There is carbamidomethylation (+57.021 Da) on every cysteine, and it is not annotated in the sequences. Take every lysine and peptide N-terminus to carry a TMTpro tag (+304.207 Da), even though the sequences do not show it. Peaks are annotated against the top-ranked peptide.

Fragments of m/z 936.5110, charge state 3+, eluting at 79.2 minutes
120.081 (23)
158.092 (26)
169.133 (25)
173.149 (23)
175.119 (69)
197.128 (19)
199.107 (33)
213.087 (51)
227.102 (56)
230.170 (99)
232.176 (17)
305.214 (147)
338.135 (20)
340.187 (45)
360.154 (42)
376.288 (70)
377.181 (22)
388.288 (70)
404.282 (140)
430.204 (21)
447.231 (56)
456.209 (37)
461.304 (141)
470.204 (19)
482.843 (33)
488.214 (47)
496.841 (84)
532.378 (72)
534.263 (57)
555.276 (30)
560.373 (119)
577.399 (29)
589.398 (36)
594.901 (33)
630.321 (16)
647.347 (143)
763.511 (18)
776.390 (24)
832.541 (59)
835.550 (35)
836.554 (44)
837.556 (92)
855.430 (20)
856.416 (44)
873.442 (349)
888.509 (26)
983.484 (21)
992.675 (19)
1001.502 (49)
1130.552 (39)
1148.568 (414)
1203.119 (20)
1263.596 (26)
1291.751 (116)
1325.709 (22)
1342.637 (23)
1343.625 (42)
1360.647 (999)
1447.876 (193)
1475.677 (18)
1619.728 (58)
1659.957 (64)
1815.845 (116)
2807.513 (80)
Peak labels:
ion	m/z
y1	175.119
y5	447.231
y6	534.263
y7	647.347
y8	776.390
y9	873.442
y10	1001.502
y11	1148.568
y12	1263.596
y13	1360.647
y14	1475.677
y16	1619.728
y18	1815.845
b1	404.282
b2	461.304
b3	560.373
b4	992.675
b4²⁺	496.841
b6²⁺	594.901
b9	1447.876
b11	1659.957
y1-NH3	158.092
y5-NH3	430.204
y7-NH3	630.321
y9-H2O	855.430
y9-NH3	856.416
y10-H2O	983.484
y11-H2O	1130.552
y13-H2O	1342.637
y13-NH3	1343.625
a1	376.288
a3	532.378
parent	2807.513
PV-CO internal	169.133
PV internal	197.128
PE-CO internal	199.107
DP internal	213.087
PE internal	227.102
PEL internal	340.187
PDF internal	360.154
PVGSD internal	456.209
PDFQ internal	488.214
PELSGA internal	555.276
GVK internal	589.398
immonium F	120.081
intact tag	305.214
Top hit: VGVKPVGSDPDFQPELSGAGSR 0.99
Mods: only the fixed ones | Elemental formula: C111[13C]14H201N29[15N]4O39 | Theoretical neutral mass: 2806.5111 Da | Explained intensity: 85% | Bonds covered: 16 of 21 | Taxon: Mus musculus | Neutral mass: 2806.511 Da

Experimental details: Source organism: Mus musculus. The digestion used trypsin. The measurements were made on Orbitrap Fusion Lumos.